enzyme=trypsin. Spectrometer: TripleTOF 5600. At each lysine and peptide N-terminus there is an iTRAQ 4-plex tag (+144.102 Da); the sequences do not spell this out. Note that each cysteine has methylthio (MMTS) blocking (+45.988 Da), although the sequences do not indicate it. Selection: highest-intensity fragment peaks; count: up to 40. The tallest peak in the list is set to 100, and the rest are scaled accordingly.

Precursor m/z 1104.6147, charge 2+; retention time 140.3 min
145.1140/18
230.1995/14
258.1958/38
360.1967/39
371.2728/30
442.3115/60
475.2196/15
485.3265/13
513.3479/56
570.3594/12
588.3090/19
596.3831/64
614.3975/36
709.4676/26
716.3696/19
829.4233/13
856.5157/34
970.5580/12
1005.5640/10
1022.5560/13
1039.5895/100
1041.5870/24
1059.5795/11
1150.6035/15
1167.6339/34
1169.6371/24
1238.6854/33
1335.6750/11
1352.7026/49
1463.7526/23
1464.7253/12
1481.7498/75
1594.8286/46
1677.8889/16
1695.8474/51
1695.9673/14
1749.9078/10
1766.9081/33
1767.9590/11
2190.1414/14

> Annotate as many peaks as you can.
360.1967 = y3; 475.2196 = y4; 588.3090 = y5; 716.3696 = y6; 1039.5895 = y9; 1167.6339 = y10; 1238.6854 = y11; 1352.7026 = y12; 1481.7498 = y13; 1594.8286 = y14; 1766.9081 = y16; 258.1958 = b1; 371.2728 = b2; 442.3115 = b3; 513.3479 = b4; 614.3975 = b5; 856.5157 = b7; 970.5580 = b8; 1041.5870 = b9; 1169.6371 = b10; 1022.5560 = y9-17; 1150.6035 = y10-17; 1335.6750 = y12-17; 1463.7526 = y13-18; 1464.7253 = y13-17; 1677.8889 = y15-18; 1749.9078 = y16-17; 596.3831 = b5-18; 709.4676 = b6-18; 230.1995 = a1

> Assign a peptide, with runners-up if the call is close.
IIAATIENAQPILQIDNAR, confident

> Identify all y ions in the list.
y3, y4, y5, y6, y9, y10, y11, y12, y13, y14 and y16.

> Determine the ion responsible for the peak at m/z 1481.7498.
The ion observed at m/z 1481.7498 is y13. It represents the last 13 residues (ENAQPILQIDNAR), charge 1+.

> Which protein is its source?
Keratin, type I cytoskeletal 16 (KRT16, P08779, Homo sapiens), residues 178 to 196.